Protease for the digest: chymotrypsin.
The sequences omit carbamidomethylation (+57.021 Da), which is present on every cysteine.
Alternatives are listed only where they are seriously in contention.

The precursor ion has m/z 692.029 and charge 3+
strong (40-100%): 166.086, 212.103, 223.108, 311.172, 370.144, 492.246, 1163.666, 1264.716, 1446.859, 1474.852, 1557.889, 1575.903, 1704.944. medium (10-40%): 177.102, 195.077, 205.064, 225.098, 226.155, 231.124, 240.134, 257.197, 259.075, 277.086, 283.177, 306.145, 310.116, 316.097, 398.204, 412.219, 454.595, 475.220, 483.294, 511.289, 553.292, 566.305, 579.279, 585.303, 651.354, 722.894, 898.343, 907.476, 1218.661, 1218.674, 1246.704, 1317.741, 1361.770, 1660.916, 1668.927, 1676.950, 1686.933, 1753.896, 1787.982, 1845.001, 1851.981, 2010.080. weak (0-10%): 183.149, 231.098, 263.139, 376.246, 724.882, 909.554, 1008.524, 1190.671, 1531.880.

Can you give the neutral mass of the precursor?
2073.065 Da, from (m/z − 1.00728) × 3.

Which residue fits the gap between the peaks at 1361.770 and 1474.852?
It works out to 113.082, which fits leucine or isoleucine (L/I) (residue mass 113.084).

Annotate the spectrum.
166.086  y1
205.064  internal M[+15.9949]G
223.108  y2
231.098  internal TE
257.197  b2
259.075  internal EM[+15.9949]-H2O
277.086  internal EM[+15.9949]
306.145  y3-CH4SO
310.116  internal HGD
370.144  y3
376.246  b3-H2O
566.305  b5
1163.666  b10
1246.704  b11-H2O
1264.716  b11
1361.770  b12
1446.859  a13
1474.852  b13
1557.889  b14-H2O
1575.903  b14
1676.950  a15
1686.933  b15-H2O
1704.944  b15
1753.896  y16-CH4SO
1787.982  b16-CH4SO
1845.001  b17-CH4SO
1851.981  b16

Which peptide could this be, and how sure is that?
- KKHGDKRVVDTPITEM[+15.9949]GF | secure, 99%

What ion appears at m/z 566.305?
It is b5 at m/z 566.305: the first 5 residues (KKHGD), charge 1+.

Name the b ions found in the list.
b2, b5, b10, b11, b12, b13, b14, b15 and b16.

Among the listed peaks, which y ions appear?
y1, y2 and y3.

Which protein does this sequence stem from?
Pyruvate dehydrogenase E1 component subunit beta, mitochondrial (pdhb-1, O44451), residues 67 to 84.